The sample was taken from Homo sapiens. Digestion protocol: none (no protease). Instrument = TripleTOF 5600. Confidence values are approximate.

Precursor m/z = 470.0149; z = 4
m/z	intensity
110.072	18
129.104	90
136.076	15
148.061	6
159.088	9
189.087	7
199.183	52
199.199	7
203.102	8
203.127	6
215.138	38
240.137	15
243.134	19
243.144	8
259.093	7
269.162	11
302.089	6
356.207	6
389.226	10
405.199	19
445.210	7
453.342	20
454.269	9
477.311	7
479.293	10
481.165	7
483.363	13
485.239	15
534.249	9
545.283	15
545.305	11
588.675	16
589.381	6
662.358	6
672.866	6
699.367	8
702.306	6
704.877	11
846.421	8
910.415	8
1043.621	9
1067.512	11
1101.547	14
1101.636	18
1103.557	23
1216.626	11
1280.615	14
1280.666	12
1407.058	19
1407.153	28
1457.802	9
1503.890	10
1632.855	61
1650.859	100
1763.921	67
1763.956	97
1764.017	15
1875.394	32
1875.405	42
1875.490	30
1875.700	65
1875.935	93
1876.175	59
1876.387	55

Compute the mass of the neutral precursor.
Subtract 1.00728 from the m/z and multiply the result by 4: 1876.030 Da.

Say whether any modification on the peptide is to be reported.
Yes. Mods: oxidation on M10.

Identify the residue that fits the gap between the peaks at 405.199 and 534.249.
Gap of 129.050 observed, consistent with residue mass 129.043 for glutamate (E).

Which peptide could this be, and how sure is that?
LLELKIEKTM(+15.99)KEKEE - near certain

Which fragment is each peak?
y_1 (148.061), y_3 (405.199), y_3^2 (203.102), y_4 (534.249), y_7 (910.415), y_10 (1280.615), y_11^2 (704.877), y_13 (1650.859), y_14 (1763.956), y_2-18 (259.093), y_7-64 (846.421), y_9-64 (1103.557), y_13-18 (1632.855), a_2 (199.183)

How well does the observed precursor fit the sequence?
A theoretical m/z of 470.0130 puts the error at +4.1 ppm.

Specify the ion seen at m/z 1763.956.
m/z: 1763.956 | Ion: y_14 | Description: the last 14 residues (LELKIEKTMKEKEE), charge 1+